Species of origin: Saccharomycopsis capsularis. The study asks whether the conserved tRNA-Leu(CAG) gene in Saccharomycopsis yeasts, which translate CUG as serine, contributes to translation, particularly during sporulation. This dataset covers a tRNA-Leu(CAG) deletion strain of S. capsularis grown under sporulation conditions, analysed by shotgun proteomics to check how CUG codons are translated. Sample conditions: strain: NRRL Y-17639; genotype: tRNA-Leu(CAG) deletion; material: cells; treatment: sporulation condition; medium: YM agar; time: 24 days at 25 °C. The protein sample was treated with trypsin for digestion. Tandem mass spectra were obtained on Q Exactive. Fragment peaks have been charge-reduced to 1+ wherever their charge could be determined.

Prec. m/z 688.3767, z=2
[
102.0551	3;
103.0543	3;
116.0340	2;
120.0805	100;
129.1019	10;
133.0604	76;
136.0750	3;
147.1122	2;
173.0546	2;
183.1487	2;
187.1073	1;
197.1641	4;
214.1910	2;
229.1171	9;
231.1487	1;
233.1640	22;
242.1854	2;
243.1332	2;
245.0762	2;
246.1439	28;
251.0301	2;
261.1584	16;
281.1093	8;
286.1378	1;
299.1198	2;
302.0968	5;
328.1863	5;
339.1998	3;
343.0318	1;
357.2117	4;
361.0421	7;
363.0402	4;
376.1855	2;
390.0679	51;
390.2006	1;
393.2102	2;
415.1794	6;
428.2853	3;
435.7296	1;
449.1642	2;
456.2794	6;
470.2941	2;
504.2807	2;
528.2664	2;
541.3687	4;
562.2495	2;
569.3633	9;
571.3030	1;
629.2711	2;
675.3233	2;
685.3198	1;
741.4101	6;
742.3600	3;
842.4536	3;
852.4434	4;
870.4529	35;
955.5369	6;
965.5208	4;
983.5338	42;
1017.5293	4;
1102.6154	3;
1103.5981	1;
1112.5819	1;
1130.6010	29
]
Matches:
1) KLDVIGDEIFIN [confident, 99%]
PTMs: none
Chemical formula: C63H102N14O20
Monoisotopic mass: 1374.7395 Da
Mass error: -0.5 ppm
Explained intensity: 78%
Cleavages seen: 9 of 11
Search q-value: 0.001
Protein match: Fructose-1,6-bisphosphatase (DASC09_026100, A0AAV5QLR1)
Peptide ends: one end was not made by the enzyme
Residues whose order the peaks leave open: K1-L2, G6-D7
What each peak is:
102.0551	imm. E
116.0340	y1-NH3
120.0805	imm. F
133.0604	y1
173.0546	internal GD
214.1910	a2
229.1171	y2-NH3
233.1640	internal IF-CO
242.1854	b2
243.1332	internal EI
245.0762	internal DE
246.1439	y2
261.1584	internal IF
286.1378	internal IGD
302.0968	internal GDE
328.1863	internal LDV
339.1998	b3-H2O
357.2117	b3
376.1855	y3-NH3
390.2006	internal EIF
393.2102	y3
415.1794	internal IGDE
428.2853	a4
435.7296	b8²⁺
456.2794	b4
541.3687	a5
569.3633	b5
741.4101	b7
842.4536	a8
852.4434	b8-H2O
870.4529	b8
955.5369	a9
965.5208	b9-H2O
983.5338	b9
1102.6154	a10
1130.6010	b10